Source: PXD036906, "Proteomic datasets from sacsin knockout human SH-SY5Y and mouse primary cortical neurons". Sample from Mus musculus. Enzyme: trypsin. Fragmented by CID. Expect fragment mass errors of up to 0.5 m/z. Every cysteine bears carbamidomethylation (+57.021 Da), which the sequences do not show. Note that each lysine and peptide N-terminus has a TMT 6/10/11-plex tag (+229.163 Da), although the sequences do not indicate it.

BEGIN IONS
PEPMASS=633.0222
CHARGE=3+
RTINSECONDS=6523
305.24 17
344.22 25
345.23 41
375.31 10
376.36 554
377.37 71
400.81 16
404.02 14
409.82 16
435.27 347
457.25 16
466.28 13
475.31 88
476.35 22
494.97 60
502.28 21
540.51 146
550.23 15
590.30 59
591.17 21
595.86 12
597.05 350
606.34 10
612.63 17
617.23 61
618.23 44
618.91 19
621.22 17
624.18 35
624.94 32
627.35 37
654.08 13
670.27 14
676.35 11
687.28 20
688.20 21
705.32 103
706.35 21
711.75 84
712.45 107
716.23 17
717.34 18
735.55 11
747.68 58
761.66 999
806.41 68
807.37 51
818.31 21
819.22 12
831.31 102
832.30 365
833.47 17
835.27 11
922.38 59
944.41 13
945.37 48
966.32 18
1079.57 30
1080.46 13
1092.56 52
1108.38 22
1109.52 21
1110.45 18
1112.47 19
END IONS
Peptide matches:
  TQFTVCILDDVK (99%)
Modifications: only the fixed ones
Mass error: +0.8 ppm
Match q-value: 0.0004
Taxon: Mus musculus
Fragment assignments:
- 376.36: y1
- 475.31: y2
- 590.30: y3
- 705.32: y4
- 818.31: y5
- 806.41: b5
- 1079.57: b7
- 540.51: b7^2
- 597.05: b8^2
- 711.75: b10^2
- 761.66: b11^2
- 377.37: y1 13C
- 476.35: y2 13C
- 591.17: y3 13C
- 706.35: y4 13C
- 819.22: y5 13C
- 1080.46: b7 13C